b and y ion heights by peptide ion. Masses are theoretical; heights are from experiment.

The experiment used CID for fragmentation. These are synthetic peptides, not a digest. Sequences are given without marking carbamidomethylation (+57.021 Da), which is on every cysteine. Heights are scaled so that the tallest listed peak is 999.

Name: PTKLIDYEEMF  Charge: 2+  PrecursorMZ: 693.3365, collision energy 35
```
• 297.127;246 [y2]
• 327.203;143 [b3]
• 426.169;78 [y3]
• 440.287;156 [b4]
• 480.755;52 [b8++]
• 545.277;363 [b9++]
• 553.371;714 [b5]
• 555.212;117 [y4]
• 594.286;39 [y9++]
• 610.797;999 [b10++]
• 644.810;65 [y10++]
• 668.398;804 [b6]
• 718.275;169 [y5]
• 831.461;441 [b7]
• 833.302;169 [y6]
• 946.386;78 [y7]
• 960.504;428 [b8]
• 1059.470;65 [y8]
• 1089.546;869 [b9]
• 1187.565;104 [y9]
• 1220.587;260 [b10]
• 1288.613;39 [y10]
```

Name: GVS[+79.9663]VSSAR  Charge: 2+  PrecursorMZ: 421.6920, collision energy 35
```
• 157.097;320 [b2]
• 175.119;190 [y1]
• 210.614;10 [y4++]
• 246.156;110 [y2]
• 324.096;310 [b3]
• 333.188;310 [y3]
• 343.647;280 [y6++]
• 393.181;110 [y7++]
• 510.196;130 [b5]
• 519.289;390 [y5]
• 597.228;30 [b6]
• 668.265;30 [b7]
• 686.287;999 [y6]
```

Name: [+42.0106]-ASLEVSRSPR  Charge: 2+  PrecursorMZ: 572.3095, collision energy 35
```
• 175.119;170 [y1]
• 201.087;330 [b2]
• 272.172;370 [y2]
• 301.672;80 [y5++]
• 314.171;480 [b3]
• 351.206;999 [y6++]
• 359.204;649 [y3]
• 393.211;30 [b7++]
• 415.728;100 [y7++]
• 436.727;10 [b8++]
• 443.214;799 [b4]
• 472.270;200 [y8++]
• 515.305;360 [y4]
• 542.282;500 [b5]
• 602.337;190 [y5]
• 629.314;60 [b6]
• 701.405;160 [y6]
• 785.415;669 [b7]
• 830.448;160 [y7]
• 872.447;450 [b8]
• 943.532;40 [y8]
• 969.500;160 [b9]
```

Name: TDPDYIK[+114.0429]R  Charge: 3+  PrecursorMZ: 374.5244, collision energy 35
```
• 217.082;160 [b2]
• 347.206;50 [y4++]
• 417.257;50 [y2]
• 453.246;999 [y6++]
• 510.759;20 [y7++]
• 592.225;30 [b5]
```

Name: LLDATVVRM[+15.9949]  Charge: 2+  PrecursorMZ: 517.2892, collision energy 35
```
• 166.053;50 [y1]
• 227.175;240 [b2]
• 322.154;240 [y2]
• 342.202;180 [b3]
• 404.205;40 [y7++]
• 413.239;190 [b4]
• 421.223;470 [y3]
• 434.766;40 [b8++]
• 460.747;110 [y8++]
• 613.356;180 [b6]
• 621.339;440 [y5]
• 692.376;240 [y6]
• 712.424;90 [b7]
• 807.403;999 [y7]
• 868.525;210 [b8]
• 920.487;30 [y8]
```

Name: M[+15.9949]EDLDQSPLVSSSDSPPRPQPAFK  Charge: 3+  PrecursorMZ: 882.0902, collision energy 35
```
• 277.085;40 [b2]
• 344.195;10 [y6++]
• 392.112;150 [b3]
• 422.245;20 [y7++]
• 462.271;50 [y4]
• 505.196;90 [b4]
• 519.298;30 [y9++]
• 562.814;190 [y10++]
• 620.223;170 [b5]
• 663.844;30 [y12++]
• 687.382;40 [y6]
• 707.360;90 [y13++]
• 748.282;100 [b6]
• 750.876;290 [y14++]
• 800.410;130 [y15++]
• 835.314;150 [b7]
• 843.484;40 [y7]
• 856.952;90 [y16++]
• 905.478;999 [y17++]
• 932.367;20 [b8]
• 940.536;50 [y8]
• 948.994;869 [y18++]
• 1013.024;450 [y19++]
• 1027.970;20 [b19++]
• 1037.589;40 [y9]
• 1045.451;30 [b9]
• 1070.537;849 [y20++]
• 1092.000;10 [b20++]
• 1124.621;70 [y10]
• 1127.079;200 [y21++]
• 1140.526;10 [b21++]
• 1144.519;80 [b10]
• 1176.045;70 [b22++]
• 1184.593;639 [y22++]
• 1231.551;20 [b11]
• 1239.648;10 [y11]
• 1249.114;60 [y23++]
• 1318.583;10 [b12]
• 1326.680;20 [y12]
• 1405.615;10 [b13]
• 1500.744;10 [y14]
• 1520.642;20 [b14]
```

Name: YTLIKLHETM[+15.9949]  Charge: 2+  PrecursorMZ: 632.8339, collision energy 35
```
• 265.118;129 [b2]
• 267.101;226 [y2]
• 366.736;32 [b6++]
• 378.202;419 [b3]
• 387.694;32 [y6++]
• 396.144;64 [y3]
• 435.266;32 [b7++]
• 444.236;64 [y7++]
• 491.286;322 [b4]
• 499.787;97 [b8++]
• 500.778;774 [y8++]
• 533.202;483 [y4]
• 550.311;612 [b9++]
• 551.302;516 [y9++]
• 619.381;97 [b5]
• 646.286;290 [y5]
• 732.465;290 [b6]
• 774.381;999 [y6]
• 869.524;516 [b7]
• 887.466;644 [y7]
• 998.567;419 [b8]
• 1000.550;516 [y8]
• 1099.615;322 [b9]
• 1101.597;64 [y9]
```

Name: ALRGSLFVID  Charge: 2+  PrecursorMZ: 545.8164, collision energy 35
```
• 247.129;230 [y2]
• 341.230;10 [b3]
• 346.197;30 [y3]
• 422.756;430 [b8++]
• 479.298;999 [b9++]
• 485.283;10 [b5]
• 493.266;40 [y4]
• 510.298;20 [y9++]
• 598.367;40 [b6]
• 745.436;100 [b7]
• 844.504;879 [b8]
```

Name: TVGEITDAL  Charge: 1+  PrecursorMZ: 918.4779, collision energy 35
```
• 387.187;89 [b4]
• 419.214;36 [y4]
• 500.271;268 [b5]
• 532.298;89 [y5]
• 601.319;143 [b6]
• 661.340;107 [y6]
• 716.346;589 [b7]
• 718.362;178 [y7]
• 787.383;999 [b8]
```